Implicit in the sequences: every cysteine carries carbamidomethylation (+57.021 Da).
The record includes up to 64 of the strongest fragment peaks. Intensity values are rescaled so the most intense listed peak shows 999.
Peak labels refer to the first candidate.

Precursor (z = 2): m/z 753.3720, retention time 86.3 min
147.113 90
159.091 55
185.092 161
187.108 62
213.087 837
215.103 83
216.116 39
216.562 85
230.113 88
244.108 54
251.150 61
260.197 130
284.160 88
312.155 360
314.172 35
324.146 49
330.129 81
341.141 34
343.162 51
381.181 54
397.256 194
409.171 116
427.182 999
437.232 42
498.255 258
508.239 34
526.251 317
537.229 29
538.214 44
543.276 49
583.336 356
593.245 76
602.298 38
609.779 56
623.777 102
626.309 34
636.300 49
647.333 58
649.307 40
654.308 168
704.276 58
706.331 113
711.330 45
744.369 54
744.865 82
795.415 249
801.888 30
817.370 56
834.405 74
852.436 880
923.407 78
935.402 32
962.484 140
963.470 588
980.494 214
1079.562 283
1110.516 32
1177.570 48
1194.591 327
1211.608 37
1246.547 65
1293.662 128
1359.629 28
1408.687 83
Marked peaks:
147.113 → y1+
159.091 → imm. W
185.092 → a2+
187.108 → int DV-CO
213.087 → b2+
215.103 → int DV
251.150 → int HL
260.197 → y2+
284.160 → a3+
312.155 → b3+
314.172 → int VDV
324.146 → int WH
330.129 → int DVD
343.162 → int DVQ
397.256 → y3+
409.171 → b4-H2O+
427.182 → b4+
437.232 → int WHL
498.255 → a5+
508.239 → b5-H2O+
526.251 → b5+
583.336 → y4+
623.777 → b11++
636.300 → b6-H2O+
647.333 → y11++
649.307 → int PDWHL
654.308 → b6+
711.330 → b7+
744.369 → precursor-H2O++
744.865 → precursor-NH3++
795.415 → y6+
852.436 → y7+
923.407 → b9+
962.484 → y8-H2O+
963.470 → y8-NH3+
980.494 → y8+
1079.562 → y9+
1177.570 → y10-NH3+
1194.591 → y10+
1246.547 → b11+
1293.662 → y11+
1359.629 → b12+
1408.687 → y12+
Candidate: PDVDVQGPDWHLK
Assignment confidence: 99%
Cleavages seen: 11 of 12 | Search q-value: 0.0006 | From protein: AHNAK nucleoprotein (AHNAK, A0A3Q1NE82) | Protein's organism: Bos taurus | Residues the ladder does not order: P8-D9

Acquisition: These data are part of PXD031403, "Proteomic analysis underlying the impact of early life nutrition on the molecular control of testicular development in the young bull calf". Sample organism: Bos taurus. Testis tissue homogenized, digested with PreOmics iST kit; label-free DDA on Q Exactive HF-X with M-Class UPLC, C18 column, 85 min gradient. Experimental condition: material: testes parenchyma. The peptides result from digestion with trypsin. Fragmentation was done with HCD.